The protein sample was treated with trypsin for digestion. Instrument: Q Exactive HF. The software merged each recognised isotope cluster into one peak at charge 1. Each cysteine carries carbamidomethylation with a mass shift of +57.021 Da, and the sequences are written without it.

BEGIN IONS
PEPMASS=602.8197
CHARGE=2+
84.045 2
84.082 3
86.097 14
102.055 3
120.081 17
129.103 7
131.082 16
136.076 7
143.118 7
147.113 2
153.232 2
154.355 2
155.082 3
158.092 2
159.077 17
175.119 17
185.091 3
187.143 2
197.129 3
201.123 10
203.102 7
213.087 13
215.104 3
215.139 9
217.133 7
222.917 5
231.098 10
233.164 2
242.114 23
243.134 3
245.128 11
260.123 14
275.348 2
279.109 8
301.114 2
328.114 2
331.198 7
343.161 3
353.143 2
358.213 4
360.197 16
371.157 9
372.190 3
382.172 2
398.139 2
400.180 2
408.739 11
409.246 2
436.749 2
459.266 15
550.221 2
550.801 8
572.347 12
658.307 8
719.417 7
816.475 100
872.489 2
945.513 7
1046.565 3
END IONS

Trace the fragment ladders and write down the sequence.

The precursor ion at m/z 602.8197 carries charge 2+, so its neutral mass is 1203.625 Da.

From a start of water plus a proton (19.018), the y ions read from the C-terminal end:
y1 175.119: +156.101 = R
y3 360.197: +185.078 = maybe A + N, or G + Q; order not shown
y4 459.266: +99.069 = V
y5 572.347: +113.081 = L/I
y6 719.417: +147.070 = F
y7 816.475: +97.058 = P
y8 945.513: +129.038 = E
y9 1046.565: +101.052 = T
From: last y ion; to: whole peptide (MH+); difference: 158.07 = maybe A + S, or G + T; order not shown

Take a proton (1.007) as the start and read the b series from the N-terminus:
b2 159.077: +158.070 = maybe A + S, or G + T; order not shown
b3 260.123: +101.046 = T

Result: [158.070]TEPFLV[185.078]R, incomplete where a mass is shown. L = Leu or Ile.

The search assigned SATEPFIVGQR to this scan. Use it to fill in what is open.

158.070 Da is SA, whose residues add up to 158.069.
185.078 Da is GQ, whose residues add up to 185.080.
Its calculated mass is 1203.625 Da, and the precursor gives 1203.625.

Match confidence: almost certain, 99%
Annotated peaks:
  84.045 imm E-H2O
  86.097 imm L/I
  102.055 imm E
  120.081 imm F
  131.082 a2+
  158.092 y1-NH3+
  159.077 b2+
  175.119 y1+
  203.102 int. TE-CO
  213.087 int. TE-H2O
  217.133 int. PF-CO
  231.098 int. TE
  242.114 b3-H2O+
  245.128 int. PF
  260.123 b3+
  358.213 int. PFI
  360.197 y3+
  371.157 b4-H2O+
  408.739 y7++
  459.266 y4+
  572.347 y5+
  719.417 y6+
  816.475 y7+
  945.513 y8+
  1046.565 y9+